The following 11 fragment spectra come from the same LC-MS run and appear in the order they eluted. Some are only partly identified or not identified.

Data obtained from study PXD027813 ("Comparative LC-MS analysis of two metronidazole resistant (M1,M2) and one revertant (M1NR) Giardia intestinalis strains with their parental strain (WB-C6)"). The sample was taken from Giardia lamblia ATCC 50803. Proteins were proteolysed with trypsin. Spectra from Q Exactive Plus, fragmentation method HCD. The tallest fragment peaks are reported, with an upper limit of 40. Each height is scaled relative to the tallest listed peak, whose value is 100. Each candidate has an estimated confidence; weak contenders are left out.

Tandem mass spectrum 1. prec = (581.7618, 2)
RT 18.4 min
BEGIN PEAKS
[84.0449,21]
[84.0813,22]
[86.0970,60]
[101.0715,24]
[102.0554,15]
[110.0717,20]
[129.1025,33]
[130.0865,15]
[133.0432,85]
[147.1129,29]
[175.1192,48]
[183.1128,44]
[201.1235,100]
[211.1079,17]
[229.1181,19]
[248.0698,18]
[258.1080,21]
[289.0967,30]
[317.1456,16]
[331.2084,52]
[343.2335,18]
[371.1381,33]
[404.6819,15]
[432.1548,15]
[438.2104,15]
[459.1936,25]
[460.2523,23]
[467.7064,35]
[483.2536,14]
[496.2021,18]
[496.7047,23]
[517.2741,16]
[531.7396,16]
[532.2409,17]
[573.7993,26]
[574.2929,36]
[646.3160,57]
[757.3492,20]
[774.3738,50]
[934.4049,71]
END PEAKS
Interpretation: EVC(+57.02)QE(+57.02)EGVR, probability 40%; or EVC(+57.02)QEE(+57.02)GVR, probability 35%
Peak identities for the leading candidate:
BEGIN PEAKS
[84.0449,21] [imm. E-H2O]
[84.0813,22] [n/a]
[86.0970,60] [n/a]
[101.0715,24] [imm. Q]
[102.0554,15] [a1]
[110.0717,20] [n/a]
[129.1025,33] [n/a]
[130.0865,15] [n/a]
[133.0432,85] [imm. C(cam)]
[147.1129,29] [n/a]
[175.1192,48] [y1]
[183.1128,44] [n/a]
[201.1235,100] [a2]
[211.1079,17] [b2-H2O]
[229.1181,19] [b2]
[248.0698,18] [n/a]
[258.1080,21] [n/a]
[289.0967,30] [int C(+57.02)Q]
[317.1456,16] [n/a]
[331.2084,52] [y3]
[343.2335,18] [n/a]
[371.1381,33] [b3-H2O]
[404.6819,15] [n/a]
[432.1548,15] [n/a]
[438.2104,15] [n/a]
[459.1936,25] [y7-NH3++]
[460.2523,23] [y4]
[467.7064,35] [y7++]
[483.2536,14] [n/a]
[496.2021,18] [n/a]
[496.7047,23] [n/a]
[517.2741,16] [n/a]
[531.7396,16] [n/a]
[532.2409,17] [n/a]
[573.7993,26] [n/a]
[574.2929,36] [n/a]
[646.3160,57] [y5]
[757.3492,20] [y6-NH3]
[774.3738,50] [y6]
[934.4049,71] [y7]
END PEAKS

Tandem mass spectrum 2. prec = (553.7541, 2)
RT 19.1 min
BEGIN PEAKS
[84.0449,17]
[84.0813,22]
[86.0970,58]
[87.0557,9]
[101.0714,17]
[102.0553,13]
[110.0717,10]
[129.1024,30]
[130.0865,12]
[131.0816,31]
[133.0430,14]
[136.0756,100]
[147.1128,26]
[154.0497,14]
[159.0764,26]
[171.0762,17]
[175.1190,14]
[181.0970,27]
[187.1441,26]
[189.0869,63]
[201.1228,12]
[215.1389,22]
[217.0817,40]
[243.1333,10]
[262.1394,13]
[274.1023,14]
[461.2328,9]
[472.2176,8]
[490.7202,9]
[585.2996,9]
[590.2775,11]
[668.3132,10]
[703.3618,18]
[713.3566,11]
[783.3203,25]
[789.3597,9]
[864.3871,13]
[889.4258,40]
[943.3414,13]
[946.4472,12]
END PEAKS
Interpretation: SEGELEQADK with an M+1 precursor, probability 99%
Calculated monoisotopic mass: 1104.4935 Da
Share of listed intensity explained: 47%
Bonds covered: 7 of 9
Peak identities:
BEGIN PEAKS
[84.0449,17] [imm. E-H2O]
[84.0813,22] [imm. K-NH3]
[86.0970,58] [imm. L/I]
[87.0557,9] [n/a]
[101.0714,17] [imm. Q]
[102.0553,13] [imm. E]
[110.0717,10] [n/a]
[129.1024,30] [y1-H2O]
[130.0865,12] [y1-NH3]
[131.0816,31] [n/a]
[133.0430,14] [n/a]
[136.0756,100] [n/a]
[147.1128,26] [y1]
[154.0497,14] [n/a]
[159.0764,26] [n/a]
[171.0762,17] [n/a]
[175.1190,14] [n/a]
[181.0970,27] [n/a]
[187.1441,26] [n/a]
[189.0869,63] [a2]
[201.1228,12] [n/a]
[215.1389,22] [n/a]
[217.0817,40] [b2]
[243.1333,10] [n/a]
[262.1394,13] [y2]
[274.1023,14] [b3]
[461.2328,9] [y4]
[472.2176,8] [n/a]
[490.7202,9] [n/a]
[585.2996,9] [n/a]
[590.2775,11] [y5]
[668.3132,10] [n/a]
[703.3618,18] [y6]
[713.3566,11] [n/a]
[783.3203,25] [n/a]
[789.3597,9] [n/a]
[864.3871,13] [n/a]
[889.4258,40] [y8]
[943.3414,13] [n/a]
[946.4472,12] [n/a]
END PEAKS

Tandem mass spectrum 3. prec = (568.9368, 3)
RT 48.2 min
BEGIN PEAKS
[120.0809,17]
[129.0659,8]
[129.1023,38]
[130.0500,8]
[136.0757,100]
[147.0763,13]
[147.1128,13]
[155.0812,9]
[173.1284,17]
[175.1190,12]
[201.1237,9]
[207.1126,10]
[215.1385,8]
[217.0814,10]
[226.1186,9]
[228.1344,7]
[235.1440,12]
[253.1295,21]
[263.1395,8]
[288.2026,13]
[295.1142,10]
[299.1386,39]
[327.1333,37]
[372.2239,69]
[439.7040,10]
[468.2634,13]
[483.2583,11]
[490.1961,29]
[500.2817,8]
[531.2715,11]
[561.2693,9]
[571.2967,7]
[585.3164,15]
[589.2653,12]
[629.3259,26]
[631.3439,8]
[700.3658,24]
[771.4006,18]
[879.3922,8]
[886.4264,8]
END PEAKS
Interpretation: YYYVQTDAAEQPGAK with an M+1 precursor, probability 99%
Calculated monoisotopic mass: 1702.7839 Da
Share of listed intensity explained: 72%
Bonds covered: 10 of 14
Peak identities:
BEGIN PEAKS
[120.0809,17] [n/a]
[129.0659,8] [int GA]
[129.1023,38] [y1-H2O]
[130.0500,8] [n/a]
[136.0757,100] [imm. Y]
[147.0763,13] [n/a]
[147.1128,13] [y1]
[155.0812,9] [int PG]
[173.1284,17] [n/a]
[175.1190,12] [n/a]
[201.1237,9] [y2-NH3]
[207.1126,10] [n/a]
[215.1385,8] [n/a]
[217.0814,10] [int TD]
[226.1186,9] [int QP]
[228.1344,7] [int VQ]
[235.1440,12] [int YV-CO]
[253.1295,21] [n/a]
[263.1395,8] [int YV]
[288.2026,13] [n/a]
[295.1142,10] [n/a]
[299.1386,39] [a2]
[327.1333,37] [b2]
[372.2239,69] [y4]
[439.7040,10] [n/a]
[468.2634,13] [n/a]
[483.2583,11] [y5-NH3]
[490.1961,29] [b3]
[500.2817,8] [y5]
[531.2715,11] [n/a]
[561.2693,9] [a4]
[571.2967,7] [n/a]
[585.3164,15] [n/a]
[589.2653,12] [b4]
[629.3259,26] [y6]
[631.3439,8] [n/a]
[700.3658,24] [y7]
[771.4006,18] [y8]
[879.3922,8] [n/a]
[886.4264,8] [y9]
END PEAKS

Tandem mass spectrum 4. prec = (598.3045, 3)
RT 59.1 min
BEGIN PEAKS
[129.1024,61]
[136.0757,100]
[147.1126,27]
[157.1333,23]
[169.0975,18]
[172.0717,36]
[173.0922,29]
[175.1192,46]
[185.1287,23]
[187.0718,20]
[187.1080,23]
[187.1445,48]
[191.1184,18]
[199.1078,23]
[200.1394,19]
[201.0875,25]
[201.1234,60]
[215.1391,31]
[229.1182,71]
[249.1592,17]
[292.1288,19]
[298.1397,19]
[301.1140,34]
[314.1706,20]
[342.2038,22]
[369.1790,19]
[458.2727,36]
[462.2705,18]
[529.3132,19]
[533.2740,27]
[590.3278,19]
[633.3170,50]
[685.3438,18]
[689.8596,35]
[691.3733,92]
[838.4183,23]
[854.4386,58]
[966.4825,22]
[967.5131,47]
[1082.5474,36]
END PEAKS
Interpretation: GNELLAEVQDGHAPVSR with an M+1 precursor, probability 99%
Calculated monoisotopic mass: 1790.8911 Da
Share of listed intensity explained: 26%
Bonds covered: 10 of 16
Peak identities:
BEGIN PEAKS
[129.1024,61] [n/a]
[136.0757,100] [n/a]
[147.1126,27] [n/a]
[157.1333,23] [n/a]
[169.0975,18] [n/a]
[172.0717,36] [b2]
[173.0922,29] [n/a]
[175.1192,46] [y1]
[185.1287,23] [n/a]
[187.0718,20] [n/a]
[187.1080,23] [n/a]
[187.1445,48] [n/a]
[191.1184,18] [n/a]
[199.1078,23] [n/a]
[200.1394,19] [n/a]
[201.0875,25] [n/a]
[201.1234,60] [n/a]
[215.1391,31] [n/a]
[229.1182,71] [n/a]
[249.1592,17] [n/a]
[292.1288,19] [n/a]
[298.1397,19] [n/a]
[301.1140,34] [b3]
[314.1706,20] [int LAE]
[342.2038,22] [n/a]
[369.1790,19] [n/a]
[458.2727,36] [y4]
[462.2705,18] [n/a]
[529.3132,19] [y5]
[533.2740,27] [y10++]
[590.3278,19] [n/a]
[633.3170,50] [y12++]
[685.3438,18] [n/a]
[689.8596,35] [y13++]
[691.3733,92] [n/a]
[838.4183,23] [y8]
[854.4386,58] [n/a]
[966.4825,22] [y9]
[967.5131,47] [n/a]
[1082.5474,36] [n/a]
END PEAKS

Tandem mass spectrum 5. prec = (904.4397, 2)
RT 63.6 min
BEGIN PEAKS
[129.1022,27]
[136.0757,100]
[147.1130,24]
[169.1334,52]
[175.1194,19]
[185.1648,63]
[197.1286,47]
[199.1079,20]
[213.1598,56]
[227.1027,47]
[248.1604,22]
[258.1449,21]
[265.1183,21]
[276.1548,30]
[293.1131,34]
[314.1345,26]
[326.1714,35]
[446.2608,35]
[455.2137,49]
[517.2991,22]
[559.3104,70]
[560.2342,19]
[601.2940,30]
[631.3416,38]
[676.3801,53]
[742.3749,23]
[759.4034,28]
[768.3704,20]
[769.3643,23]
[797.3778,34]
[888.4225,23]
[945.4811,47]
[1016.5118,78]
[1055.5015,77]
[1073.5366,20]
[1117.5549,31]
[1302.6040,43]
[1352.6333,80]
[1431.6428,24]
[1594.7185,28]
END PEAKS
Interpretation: LVYENDQWQNAGIEK with an M+1 precursor, probability 99%
Calculated monoisotopic mass: 1805.8584 Da
Share of listed intensity explained: 46%
Bonds covered: 11 of 14
Peak identities:
BEGIN PEAKS
[129.1022,27] [y1-H2O]
[136.0757,100] [imm. Y]
[147.1130,24] [y1]
[169.1334,52] [n/a]
[175.1194,19] [n/a]
[185.1648,63] [a2]
[197.1286,47] [n/a]
[199.1079,20] [n/a]
[213.1598,56] [b2]
[227.1027,47] [n/a]
[248.1604,22] [n/a]
[258.1449,21] [y2-H2O]
[265.1183,21] [int YE-CO]
[276.1548,30] [y2]
[293.1131,34] [int YE]
[314.1345,26] [n/a]
[326.1714,35] [n/a]
[446.2608,35] [y4]
[455.2137,49] [n/a]
[517.2991,22] [y5]
[559.3104,70] [n/a]
[560.2342,19] [n/a]
[601.2940,30] [b5-H2O]
[631.3416,38] [y6]
[676.3801,53] [n/a]
[742.3749,23] [y7-NH3]
[759.4034,28] [y7]
[768.3704,20] [n/a]
[769.3643,23] [n/a]
[797.3778,34] [n/a]
[888.4225,23] [n/a]
[945.4811,47] [y8]
[1016.5118,78] [n/a]
[1055.5015,77] [n/a]
[1073.5366,20] [y9]
[1117.5549,31] [n/a]
[1302.6040,43] [y11]
[1352.6333,80] [n/a]
[1431.6428,24] [y12]
[1594.7185,28] [y13]
END PEAKS

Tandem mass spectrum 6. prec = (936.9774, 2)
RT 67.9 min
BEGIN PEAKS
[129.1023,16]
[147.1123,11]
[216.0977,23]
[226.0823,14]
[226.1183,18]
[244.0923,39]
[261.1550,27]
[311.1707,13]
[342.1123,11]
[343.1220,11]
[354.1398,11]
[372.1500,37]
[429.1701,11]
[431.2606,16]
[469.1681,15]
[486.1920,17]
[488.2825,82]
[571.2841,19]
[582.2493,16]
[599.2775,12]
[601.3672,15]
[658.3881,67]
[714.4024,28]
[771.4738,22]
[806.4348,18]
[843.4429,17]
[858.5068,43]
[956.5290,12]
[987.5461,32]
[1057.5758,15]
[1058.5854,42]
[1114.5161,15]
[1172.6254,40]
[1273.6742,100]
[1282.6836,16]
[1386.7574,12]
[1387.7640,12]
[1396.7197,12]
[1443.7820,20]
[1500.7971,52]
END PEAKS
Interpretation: NEQGGITNAESLGIGGLNK with an M+1 precursor, probability 99%
Calculated monoisotopic mass: 1870.9385 Da
Share of listed intensity explained: 81%
Bonds covered: 16 of 18
Peak identities:
BEGIN PEAKS
[129.1023,16] [y1-H2O]
[147.1123,11] [y1]
[216.0977,23] [a2]
[226.0823,14] [b2-H2O]
[226.1183,18] [n/a]
[244.0923,39] [b2]
[261.1550,27] [y2]
[311.1707,13] [n/a]
[342.1123,11] [n/a]
[343.1220,11] [n/a]
[354.1398,11] [b3-H2O]
[372.1500,37] [b3]
[429.1701,11] [b4]
[431.2606,16] [y4]
[469.1681,15] [b5-NH3]
[486.1920,17] [b5]
[488.2825,82] [y5]
[571.2841,19] [a6]
[582.2493,16] [b6-NH3]
[599.2775,12] [b6]
[601.3672,15] [y6]
[658.3881,67] [y7]
[714.4024,28] [n/a]
[771.4738,22] [y8]
[806.4348,18] [n/a]
[843.4429,17] [n/a]
[858.5068,43] [y9]
[956.5290,12] [n/a]
[987.5461,32] [y10]
[1057.5758,15] [n/a]
[1058.5854,42] [y11]
[1114.5161,15] [n/a]
[1172.6254,40] [y12]
[1273.6742,100] [y13]
[1282.6836,16] [n/a]
[1386.7574,12] [y14]
[1387.7640,12] [y14 iso1]
[1396.7197,12] [n/a]
[1443.7820,20] [y15]
[1500.7971,52] [y16]
END PEAKS

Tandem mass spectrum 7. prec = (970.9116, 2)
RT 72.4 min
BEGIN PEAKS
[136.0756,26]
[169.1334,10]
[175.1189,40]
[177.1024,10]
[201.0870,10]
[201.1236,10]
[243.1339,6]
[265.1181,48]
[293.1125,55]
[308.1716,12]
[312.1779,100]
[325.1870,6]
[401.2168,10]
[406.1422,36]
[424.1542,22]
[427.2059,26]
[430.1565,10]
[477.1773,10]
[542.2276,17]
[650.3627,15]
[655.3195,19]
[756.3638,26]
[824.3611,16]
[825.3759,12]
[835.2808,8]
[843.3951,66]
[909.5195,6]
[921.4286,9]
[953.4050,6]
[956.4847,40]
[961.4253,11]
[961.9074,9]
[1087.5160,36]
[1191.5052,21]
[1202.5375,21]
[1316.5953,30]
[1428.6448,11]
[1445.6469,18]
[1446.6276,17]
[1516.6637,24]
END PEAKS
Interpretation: EYMAENDMLSTLDDHR with an M+1 precursor, probability 99%
Calculated monoisotopic mass: 1938.8088 Da
Share of listed intensity explained: 84%
Bonds covered: 14 of 15
Peak identities:
BEGIN PEAKS
[136.0756,26] [imm. Y]
[169.1334,10] [n/a]
[175.1189,40] [y1]
[177.1024,10] [n/a]
[201.0870,10] [int AE]
[201.1236,10] [int LS]
[243.1339,6] [n/a]
[265.1181,48] [a2]
[293.1125,55] [b2]
[308.1716,12] [n/a]
[312.1779,100] [y2]
[325.1870,6] [n/a]
[401.2168,10] [n/a]
[406.1422,36] [b3-H2O]
[424.1542,22] [b3]
[427.2059,26] [y3]
[430.1565,10] [int AEND]
[477.1773,10] [b4-H2O]
[542.2276,17] [y4]
[650.3627,15] [n/a]
[655.3195,19] [y5]
[756.3638,26] [y6]
[824.3611,16] [y14++]
[825.3759,12] [y7-H2O]
[835.2808,8] [b7-H2O]
[843.3951,66] [y7]
[909.5195,6] [n/a]
[921.4286,9] [n/a]
[953.4050,6] [n/a]
[956.4847,40] [y8]
[961.4253,11] [prec-H2O++]
[961.9074,9] [prec-NH3++]
[1087.5160,36] [y9]
[1191.5052,21] [n/a]
[1202.5375,21] [y10]
[1316.5953,30] [y11]
[1428.6448,11] [n/a]
[1445.6469,18] [y12]
[1446.6276,17] [n/a]
[1516.6637,24] [y13]
END PEAKS

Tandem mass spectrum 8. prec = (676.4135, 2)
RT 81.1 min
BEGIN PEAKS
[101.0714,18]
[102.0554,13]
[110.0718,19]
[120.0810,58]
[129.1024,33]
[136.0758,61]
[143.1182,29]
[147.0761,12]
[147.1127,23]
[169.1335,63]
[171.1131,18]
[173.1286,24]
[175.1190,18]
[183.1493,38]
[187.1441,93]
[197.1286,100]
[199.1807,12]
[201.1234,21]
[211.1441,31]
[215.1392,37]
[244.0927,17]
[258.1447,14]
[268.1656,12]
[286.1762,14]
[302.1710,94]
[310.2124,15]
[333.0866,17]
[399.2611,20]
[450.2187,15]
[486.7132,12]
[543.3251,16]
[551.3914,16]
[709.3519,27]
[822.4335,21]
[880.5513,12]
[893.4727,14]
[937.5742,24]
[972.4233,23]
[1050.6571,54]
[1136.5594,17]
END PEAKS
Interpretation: GISLEKPVLLPVS, probability 55%
Peak identities:
BEGIN PEAKS
[101.0714,18] [n/a]
[102.0554,13] [imm. E]
[110.0718,19] [n/a]
[120.0810,58] [n/a]
[129.1024,33] [n/a]
[136.0758,61] [n/a]
[143.1182,29] [a2]
[147.0761,12] [n/a]
[147.1127,23] [n/a]
[169.1335,63] [n/a]
[171.1131,18] [b2]
[173.1286,24] [n/a]
[175.1190,18] [n/a]
[183.1493,38] [n/a]
[187.1441,93] [n/a]
[197.1286,100] [n/a]
[199.1807,12] [n/a]
[201.1234,21] [n/a]
[211.1441,31] [n/a]
[215.1392,37] [n/a]
[244.0927,17] [n/a]
[258.1447,14] [b3]
[268.1656,12] [n/a]
[286.1762,14] [n/a]
[302.1710,94] [y3]
[310.2124,15] [n/a]
[333.0866,17] [n/a]
[399.2611,20] [n/a]
[450.2187,15] [n/a]
[486.7132,12] [n/a]
[543.3251,16] [n/a]
[551.3914,16] [n/a]
[709.3519,27] [n/a]
[822.4335,21] [n/a]
[880.5513,12] [n/a]
[893.4727,14] [n/a]
[937.5742,24] [b9]
[972.4233,23] [n/a]
[1050.6571,54] [b10]
[1136.5594,17] [n/a]
END PEAKS

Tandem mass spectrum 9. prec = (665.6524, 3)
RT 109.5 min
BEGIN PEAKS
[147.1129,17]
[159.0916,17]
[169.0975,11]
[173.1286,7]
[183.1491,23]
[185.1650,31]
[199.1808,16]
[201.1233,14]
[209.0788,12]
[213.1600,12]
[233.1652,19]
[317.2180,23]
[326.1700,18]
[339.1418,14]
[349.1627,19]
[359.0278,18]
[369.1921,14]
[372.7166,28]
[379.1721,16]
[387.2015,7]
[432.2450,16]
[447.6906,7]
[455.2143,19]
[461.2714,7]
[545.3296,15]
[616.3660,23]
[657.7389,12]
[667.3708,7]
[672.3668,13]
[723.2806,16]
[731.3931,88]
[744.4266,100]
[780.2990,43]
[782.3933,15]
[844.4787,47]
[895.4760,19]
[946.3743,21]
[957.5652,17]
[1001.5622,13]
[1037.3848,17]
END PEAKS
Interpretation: M(+15.99)PWYEGPC(+57.02)LIDAIDGLK with an M+1 precursor, probability 90%; or MPW(+15.99)YEGPC(+57.02)LIDAIDGLK with an M+1 precursor, probability 5%
Calculated monoisotopic mass: 1992.9325 Da
Share of listed intensity explained: 42%
Bonds covered: 11 of 16
Peak identities for the leading candidate:
BEGIN PEAKS
[147.1129,17] [y1]
[159.0916,17] [imm. W]
[169.0975,11] [n/a]
[173.1286,7] [n/a]
[183.1491,23] [n/a]
[185.1650,31] [n/a]
[199.1808,16] [n/a]
[201.1233,14] [n/a]
[209.0788,12] [n/a]
[213.1600,12] [n/a]
[233.1652,19] [n/a]
[317.2180,23] [y3]
[326.1700,18] [n/a]
[339.1418,14] [n/a]
[349.1627,19] [n/a]
[359.0278,18] [n/a]
[369.1921,14] [n/a]
[372.7166,28] [n/a]
[379.1721,16] [n/a]
[387.2015,7] [n/a]
[432.2450,16] [y4]
[447.6906,7] [n/a]
[455.2143,19] [n/a]
[461.2714,7] [n/a]
[545.3296,15] [y5]
[616.3660,23] [y6]
[657.7389,12] [n/a]
[667.3708,7] [n/a]
[672.3668,13] [n/a]
[723.2806,16] [b5]
[731.3931,88] [y7]
[744.4266,100] [n/a]
[780.2990,43] [b6]
[782.3933,15] [y14++]
[844.4787,47] [y8]
[895.4760,19] [n/a]
[946.3743,21] [n/a]
[957.5652,17] [y9]
[1001.5622,13] [n/a]
[1037.3848,17] [b8]
END PEAKS

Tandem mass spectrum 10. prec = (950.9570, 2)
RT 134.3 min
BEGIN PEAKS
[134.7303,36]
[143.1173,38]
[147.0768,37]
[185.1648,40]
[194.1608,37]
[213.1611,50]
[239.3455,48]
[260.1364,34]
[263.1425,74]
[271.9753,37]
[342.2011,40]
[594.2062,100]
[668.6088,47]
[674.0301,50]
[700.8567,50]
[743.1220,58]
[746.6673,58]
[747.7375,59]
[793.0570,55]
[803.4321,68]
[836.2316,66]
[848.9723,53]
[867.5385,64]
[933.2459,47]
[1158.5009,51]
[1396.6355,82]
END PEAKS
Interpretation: IVENFTVSFDEDVAAML with an M+1 precursor, probability 85%
Calculated monoisotopic mass: 1898.8972 Da
Share of listed intensity explained: 26%
Bonds covered: 5 of 16
Peak identities:
BEGIN PEAKS
[134.7303,36] [n/a]
[143.1173,38] [n/a]
[147.0768,37] [n/a]
[185.1648,40] [a2]
[194.1608,37] [n/a]
[213.1611,50] [b2]
[239.3455,48] [n/a]
[260.1364,34] [n/a]
[263.1425,74] [y2]
[271.9753,37] [n/a]
[342.2011,40] [b3]
[594.2062,100] [n/a]
[668.6088,47] [n/a]
[674.0301,50] [n/a]
[700.8567,50] [n/a]
[743.1220,58] [n/a]
[746.6673,58] [n/a]
[747.7375,59] [n/a]
[793.0570,55] [n/a]
[803.4321,68] [b7]
[836.2316,66] [n/a]
[848.9723,53] [n/a]
[867.5385,64] [n/a]
[933.2459,47] [n/a]
[1158.5009,51] [n/a]
[1396.6355,82] [b12]
END PEAKS

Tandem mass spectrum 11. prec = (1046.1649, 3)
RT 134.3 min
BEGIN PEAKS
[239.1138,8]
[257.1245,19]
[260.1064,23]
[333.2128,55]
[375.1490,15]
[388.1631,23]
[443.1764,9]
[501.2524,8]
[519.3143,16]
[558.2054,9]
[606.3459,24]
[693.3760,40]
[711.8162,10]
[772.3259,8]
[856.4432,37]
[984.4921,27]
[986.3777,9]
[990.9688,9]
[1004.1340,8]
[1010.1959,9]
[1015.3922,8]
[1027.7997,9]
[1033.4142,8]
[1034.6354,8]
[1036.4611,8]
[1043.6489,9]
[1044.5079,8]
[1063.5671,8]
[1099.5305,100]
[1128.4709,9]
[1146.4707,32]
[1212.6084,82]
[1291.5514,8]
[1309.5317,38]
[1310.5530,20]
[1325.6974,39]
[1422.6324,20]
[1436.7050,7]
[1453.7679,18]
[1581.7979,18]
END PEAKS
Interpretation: ASTDPETDDTLYLMQQLIDQYSSSVSVK with an M+2 precursor, probability 99%
Calculated monoisotopic mass: 3133.4649 Da
Share of listed intensity explained: 84%
Bonds covered: 16 of 27
Peak identities:
BEGIN PEAKS
[239.1138,8] [n/a]
[257.1245,19] [int QQ]
[260.1064,23] [int MQ]
[333.2128,55] [y3]
[375.1490,15] [b4]
[388.1631,23] [int MQQ]
[443.1764,9] [int TDPE]
[501.2524,8] [int LMQQ]
[519.3143,16] [y5]
[558.2054,9] [int PETDD]
[606.3459,24] [y6]
[693.3760,40] [y7]
[711.8162,10] [n/a]
[772.3259,8] [n/a]
[856.4432,37] [y8]
[984.4921,27] [y9]
[986.3777,9] [n/a]
[990.9688,9] [n/a]
[1004.1340,8] [n/a]
[1010.1959,9] [n/a]
[1015.3922,8] [b10-H2O]
[1027.7997,9] [n/a]
[1033.4142,8] [b10]
[1034.6354,8] [n/a]
[1036.4611,8] [n/a]
[1043.6489,9] [n/a]
[1044.5079,8] [n/a]
[1063.5671,8] [n/a]
[1099.5305,100] [y10]
[1128.4709,9] [b11-H2O]
[1146.4707,32] [b11]
[1212.6084,82] [y11]
[1291.5514,8] [b12-H2O]
[1309.5317,38] [b12]
[1310.5530,20] [n/a]
[1325.6974,39] [y12]
[1422.6324,20] [b13]
[1436.7050,7] [y13-NH3]
[1453.7679,18] [y13]
[1581.7979,18] [y14]
END PEAKS